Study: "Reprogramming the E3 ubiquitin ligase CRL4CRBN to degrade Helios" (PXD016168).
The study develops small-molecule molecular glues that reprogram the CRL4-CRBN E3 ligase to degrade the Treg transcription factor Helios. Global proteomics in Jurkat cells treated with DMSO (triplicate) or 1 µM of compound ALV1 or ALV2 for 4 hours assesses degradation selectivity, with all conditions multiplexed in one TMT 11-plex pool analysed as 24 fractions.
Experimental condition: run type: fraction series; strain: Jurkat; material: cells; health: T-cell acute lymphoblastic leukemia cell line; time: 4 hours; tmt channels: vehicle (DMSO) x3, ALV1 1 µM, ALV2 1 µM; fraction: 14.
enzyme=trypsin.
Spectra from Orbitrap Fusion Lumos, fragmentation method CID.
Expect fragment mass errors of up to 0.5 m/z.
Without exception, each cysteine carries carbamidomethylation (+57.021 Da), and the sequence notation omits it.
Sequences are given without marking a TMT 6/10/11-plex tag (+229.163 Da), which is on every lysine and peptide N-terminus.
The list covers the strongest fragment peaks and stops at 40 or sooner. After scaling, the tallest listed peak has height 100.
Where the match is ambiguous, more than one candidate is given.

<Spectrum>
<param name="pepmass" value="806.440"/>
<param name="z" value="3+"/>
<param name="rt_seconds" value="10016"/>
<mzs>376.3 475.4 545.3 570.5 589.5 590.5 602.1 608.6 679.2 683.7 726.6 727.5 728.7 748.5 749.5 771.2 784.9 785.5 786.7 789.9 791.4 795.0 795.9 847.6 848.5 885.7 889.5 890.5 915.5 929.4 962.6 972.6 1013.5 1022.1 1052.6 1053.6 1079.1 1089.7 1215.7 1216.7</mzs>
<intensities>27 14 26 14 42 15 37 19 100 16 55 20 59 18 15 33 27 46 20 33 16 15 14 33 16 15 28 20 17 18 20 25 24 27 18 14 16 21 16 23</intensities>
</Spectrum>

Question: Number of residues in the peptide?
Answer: Peptide length = 16 residues.

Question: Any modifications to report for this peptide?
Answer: Negative.

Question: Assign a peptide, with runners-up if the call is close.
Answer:
1. NGFSLVNQIYYYHNVK (confident)

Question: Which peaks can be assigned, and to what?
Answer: y9^2 = 728.7, y4 = 726.6, y3 = 589.5, b9^2 = 602.1, b6 = 847.6, y5 = 889.5, y1 = 376.3, b8^2 = 545.3, b8 = 1089.7, y4+i = 727.5, y5+i = 890.5, y7^2 = 608.6, y6 = 1052.6, b5 = 748.5, b10^2 = 683.7, y7 = 1215.7, b6+i = 848.5, y3+i = 590.5, y2 = 475.4, y6+i = 1053.6

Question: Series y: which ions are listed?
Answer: y1, y2, y3, y4, y5, y6, y7 and y9.

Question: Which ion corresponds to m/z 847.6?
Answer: It is b6 at m/z 847.6: the first 6 residues (NGFSLV), charge 1+.

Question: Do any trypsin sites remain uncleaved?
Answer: Missed sites: 0.